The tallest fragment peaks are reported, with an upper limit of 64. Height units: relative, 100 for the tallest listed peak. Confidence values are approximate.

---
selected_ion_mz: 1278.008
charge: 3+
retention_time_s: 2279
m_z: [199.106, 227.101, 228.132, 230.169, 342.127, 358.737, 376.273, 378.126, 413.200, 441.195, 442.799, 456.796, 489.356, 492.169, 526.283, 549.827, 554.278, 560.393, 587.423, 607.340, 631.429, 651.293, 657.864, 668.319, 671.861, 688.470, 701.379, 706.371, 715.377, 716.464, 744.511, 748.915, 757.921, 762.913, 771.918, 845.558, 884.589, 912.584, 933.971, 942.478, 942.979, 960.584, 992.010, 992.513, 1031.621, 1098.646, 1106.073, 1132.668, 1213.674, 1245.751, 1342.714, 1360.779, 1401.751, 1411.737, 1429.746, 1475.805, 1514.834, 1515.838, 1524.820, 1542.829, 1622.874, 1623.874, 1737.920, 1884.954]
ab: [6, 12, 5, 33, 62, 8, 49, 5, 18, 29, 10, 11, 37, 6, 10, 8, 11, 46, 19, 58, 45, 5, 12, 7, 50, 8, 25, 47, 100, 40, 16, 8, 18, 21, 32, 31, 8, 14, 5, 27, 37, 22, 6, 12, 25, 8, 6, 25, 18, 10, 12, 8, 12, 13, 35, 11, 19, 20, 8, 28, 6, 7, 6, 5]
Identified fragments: y1 +K(tmt) = 376.27, y2 +L = 489.36, y3 +A = 560.39, y4 +A = 631.43, y5 +L = 744.51, y6 +T = 845.56, y7 +D = 960.58, y8 +A = 1031.62, y9 +T = 1132.67, y10 +L = 1245.75, y11 +D = 1360.78, y12 +D = 1475.81, y13 +F = 1622.87, b1 +(tmt)-K(tmt) = 587.42, b2 +E = 716.46, b2++ = 358.74, b4 +PV = 912.58, b4++ = 456.80, b6 +GE = 1098.65, b6++ = 549.83, b7 +D = 1213.67, b7++ = 607.34, b8 +E = 1342.71, b8++ = 671.86, b9 +S = 1429.75, b9++ = 715.38, b10 +I = 1542.83, b10++ = 771.92, b13++ +PED = 942.48, b14++ +V = 992.01, b9-H2O = 1411.74, b9-H2O++ = 706.37, b10-H2O = 1524.82, b10-H2O++ = 762.91, b13-NH3++ = 933.97, a2 = 688.47, a4 = 884.59, a9 = 1401.75, a10 = 1514.83, int. EP-CO = 199.11, int. EP = 227.10, int. LN = 228.13, int. PED = 342.13, int. FDD = 378.13, int. PEDV = 441.20, int. NFDD = 492.17, int. PEDVL = 554.28, int. PEDVLN = 668.32, whole tag = 230.17, b13++ isotope = 942.98, b14++ isotope = 992.51, a10 isotope = 1515.84, y13 isotope = 1623.87
Likeliest peptide: (tmt)-K(tmt)EPVGEDESIPEDVLNFDDLTADTLAALK(tmt) (0.99)
Modifications: a TMT 6/10/11-plex tag on the N-terminus, a TMT 6/10/11-plex tag on K1 and a TMT 6/10/11-plex tag on K29
Formula: C161[13C]12H278N35[15N]3O58
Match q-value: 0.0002
Precursor neutral mass: 3831.002 Da
Residues the ladder does not order: P3-V4, G5-E6, P11-D13, L15-N16

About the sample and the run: The peptides come from proteins digested with trypsin. Precursor fragmentation: HCD.